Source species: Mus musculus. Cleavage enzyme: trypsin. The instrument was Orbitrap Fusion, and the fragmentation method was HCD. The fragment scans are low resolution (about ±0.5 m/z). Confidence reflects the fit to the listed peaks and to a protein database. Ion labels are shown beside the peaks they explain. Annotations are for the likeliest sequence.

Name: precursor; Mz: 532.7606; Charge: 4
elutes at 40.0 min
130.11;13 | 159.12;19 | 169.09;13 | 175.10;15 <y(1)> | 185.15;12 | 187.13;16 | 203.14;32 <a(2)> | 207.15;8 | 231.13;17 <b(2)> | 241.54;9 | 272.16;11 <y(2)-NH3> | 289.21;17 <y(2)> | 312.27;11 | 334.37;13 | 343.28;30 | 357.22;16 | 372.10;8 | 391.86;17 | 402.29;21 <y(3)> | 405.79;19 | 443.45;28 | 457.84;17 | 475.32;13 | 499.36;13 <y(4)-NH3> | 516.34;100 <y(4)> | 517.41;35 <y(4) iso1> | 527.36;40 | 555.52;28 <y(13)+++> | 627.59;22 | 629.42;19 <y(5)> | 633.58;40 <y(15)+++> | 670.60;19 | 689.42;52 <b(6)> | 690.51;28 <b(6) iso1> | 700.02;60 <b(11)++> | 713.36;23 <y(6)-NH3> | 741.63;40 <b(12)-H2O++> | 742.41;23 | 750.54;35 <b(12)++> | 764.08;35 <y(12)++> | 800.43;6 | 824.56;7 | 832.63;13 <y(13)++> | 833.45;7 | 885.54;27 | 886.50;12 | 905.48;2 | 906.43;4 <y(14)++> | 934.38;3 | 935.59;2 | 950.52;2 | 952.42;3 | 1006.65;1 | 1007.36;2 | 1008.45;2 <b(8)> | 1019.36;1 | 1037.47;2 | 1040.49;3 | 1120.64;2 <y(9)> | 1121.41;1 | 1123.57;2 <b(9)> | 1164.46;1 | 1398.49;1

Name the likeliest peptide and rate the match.
TESFHSYRDFQTLNLNR [0.99]

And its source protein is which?
BTB/POZ domain-containing protein KCTD3 (Kctd3, Q8BFX3), residues 663 to 679.

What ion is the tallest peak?
The peak at m/z 516.34 comes from y(4), that is, the last 4 residues (NLNR), charge 1+.

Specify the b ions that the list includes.
b2, b6, b8, b9, b11 and b12.

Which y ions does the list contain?
y1, y2, y3, y4, y5, y9, y12, y13, y14 and y15.